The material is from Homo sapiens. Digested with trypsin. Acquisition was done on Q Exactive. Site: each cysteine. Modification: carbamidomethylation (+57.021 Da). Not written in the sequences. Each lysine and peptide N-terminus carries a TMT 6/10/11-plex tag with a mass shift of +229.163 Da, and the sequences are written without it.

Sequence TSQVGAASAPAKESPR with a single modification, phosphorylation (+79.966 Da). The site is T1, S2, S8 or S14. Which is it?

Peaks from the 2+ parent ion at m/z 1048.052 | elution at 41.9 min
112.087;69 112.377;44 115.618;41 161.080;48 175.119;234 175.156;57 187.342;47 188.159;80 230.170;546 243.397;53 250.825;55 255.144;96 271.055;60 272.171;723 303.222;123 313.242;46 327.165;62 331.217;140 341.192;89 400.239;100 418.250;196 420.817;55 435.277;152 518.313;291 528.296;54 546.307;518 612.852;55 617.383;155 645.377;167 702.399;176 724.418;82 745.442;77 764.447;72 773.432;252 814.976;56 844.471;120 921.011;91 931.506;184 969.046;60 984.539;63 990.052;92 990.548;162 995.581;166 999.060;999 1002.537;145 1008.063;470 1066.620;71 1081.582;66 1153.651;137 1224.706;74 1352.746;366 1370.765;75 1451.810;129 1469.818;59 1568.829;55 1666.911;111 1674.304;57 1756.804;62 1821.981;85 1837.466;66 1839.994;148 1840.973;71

S14 is the site: TSQVGAASAPAKES[+79.9663]PR. The ions b12 2+ at 764.447, b8 at 931.506 and b9 at 1002.537 fit S14 and not S8. The assignment to S14 agrees with b2 at 418.250, b3 at 546.307 and b6 at 773.432, while the assignment to S2 does not. The evidence from b2 at 418.250, b3 at 546.307 and b6 at 773.432 fits S14 and not T1.

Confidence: firm, 99%
Annotated peaks:
y1 +R 175.119
y2 +P 272.171
b1 +T 331.217
b2 +S 418.250
b3 +Q 546.307
b4 +V 645.377
b5 +G 702.399
b6 +A 773.432
b7 +A 844.471
b8 +S 931.506
b9 +A 1002.537
b12 2+ +PAK 764.447
y2-NH3 255.144
y3-H3PO4 341.192
y7-H3PO4 995.581
y8-H3PO4 1066.620
y9-H3PO4 1153.651
y10-H3PO4 2+ 612.852
y12-H3PO4 1352.746
y13-H3PO4 1451.810
y15-H3PO4 1666.911
b2-H2O 400.239
b3-H2O 528.296
b9-H2O 984.539
b10-H2O 1081.582
a1 303.222
a3 518.313
a4 617.383
a6 745.442
parent-H3PO4 2+ 999.060
internal ASAP 327.165
immonium R-NH3 112.087
tag ion 230.170